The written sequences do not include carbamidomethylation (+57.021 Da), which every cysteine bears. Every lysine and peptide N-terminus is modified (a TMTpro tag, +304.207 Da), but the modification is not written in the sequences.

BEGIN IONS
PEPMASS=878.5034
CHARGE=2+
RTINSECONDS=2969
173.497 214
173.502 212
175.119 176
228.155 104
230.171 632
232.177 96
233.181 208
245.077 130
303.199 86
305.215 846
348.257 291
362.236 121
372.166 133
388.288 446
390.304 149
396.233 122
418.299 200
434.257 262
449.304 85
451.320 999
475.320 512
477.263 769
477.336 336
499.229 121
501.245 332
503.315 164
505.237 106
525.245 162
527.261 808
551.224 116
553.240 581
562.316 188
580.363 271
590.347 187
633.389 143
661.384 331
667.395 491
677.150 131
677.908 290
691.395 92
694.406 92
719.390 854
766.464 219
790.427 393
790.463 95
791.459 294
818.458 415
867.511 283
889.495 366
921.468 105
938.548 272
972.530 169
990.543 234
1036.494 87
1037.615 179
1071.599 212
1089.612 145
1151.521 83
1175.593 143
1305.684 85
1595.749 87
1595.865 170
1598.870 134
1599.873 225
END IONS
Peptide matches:
1) GDLEVATVSEK: 99%
Calculated monoisotopic mass: 1754.9911 Da
Precursor mass error: +0.6 ppm
Protein: Restin (Reed-Steinberg cell-expressed intermediate filament-associated protein), isoform CRA_b (Rsn, A6J139)
Location: 452-462
Order not shown by the fragments: none
What each peak is: y1 = 451.320 | y2 = 580.363 | y3 = 667.395 | y4 = 766.464 | y5 = 867.511 | y5²⁺ = 434.257 | y6 = 938.548 | y7 = 1037.615 | b1 = 362.236 | b2 = 477.263 | b3 = 590.347 | b4 = 719.390 | b5 = 818.458 | b6 = 889.495 | b7 = 990.543 | b8 = 1089.612 | b10 = 1305.684 | b7-H2O = 972.530 | b8-H2O = 1071.599 | a4 = 691.395 | a5 = 790.463 | cleaved tag = 305.215

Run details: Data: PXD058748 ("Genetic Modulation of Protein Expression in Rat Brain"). The sample analysed here came from Rattus norvegicus. Experimental condition: material: whole brain. Digestion was done with trypsin. For these measurements the instrument was Orbitrap Fusion and fragmentation was done by HCD.